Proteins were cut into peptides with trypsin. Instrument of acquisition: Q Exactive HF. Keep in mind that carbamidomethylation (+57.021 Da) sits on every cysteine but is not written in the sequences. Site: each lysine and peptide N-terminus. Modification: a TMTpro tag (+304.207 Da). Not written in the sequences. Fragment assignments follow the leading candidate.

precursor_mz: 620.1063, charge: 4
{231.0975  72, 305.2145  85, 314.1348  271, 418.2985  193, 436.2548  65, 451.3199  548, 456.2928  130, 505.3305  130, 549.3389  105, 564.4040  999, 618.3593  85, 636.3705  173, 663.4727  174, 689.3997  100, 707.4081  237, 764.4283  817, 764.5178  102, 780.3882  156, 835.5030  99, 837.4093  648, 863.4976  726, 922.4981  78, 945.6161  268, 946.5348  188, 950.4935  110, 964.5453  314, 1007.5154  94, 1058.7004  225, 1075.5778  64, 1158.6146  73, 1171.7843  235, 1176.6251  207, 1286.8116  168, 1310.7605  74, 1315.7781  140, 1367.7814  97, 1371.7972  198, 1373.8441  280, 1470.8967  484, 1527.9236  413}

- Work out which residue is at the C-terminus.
  It is arginine (R).

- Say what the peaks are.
  - 456.2928: y4
- 945.6161: y6
- 1058.7004: y7
- 1171.7843: y8
- 1286.8116: y9
- 1373.8441: y10
- 1470.8967: y11
- 1527.9236: y12
- 418.2985: b1
- 505.3305: b2
- 780.3882: b4
- 837.4093: b5
- 950.4935: b6
- 1007.5154: b7
- 922.4981: a6
- 305.2145: cleaved tag

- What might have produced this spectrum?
  LSCDGLGPSDLLGKPLAR
Posterior probability: 99%
Other candidates: -
Probably co-isolated: MLSAGVTETVLK (3+, m/z 619.71): y1 451.3199, b2 549.3389, y2 564.4040, b3 636.3705, y3 663.4727, b4 707.4081, b5 764.4283, y4 764.5178, b6 863.4976, b7 964.5453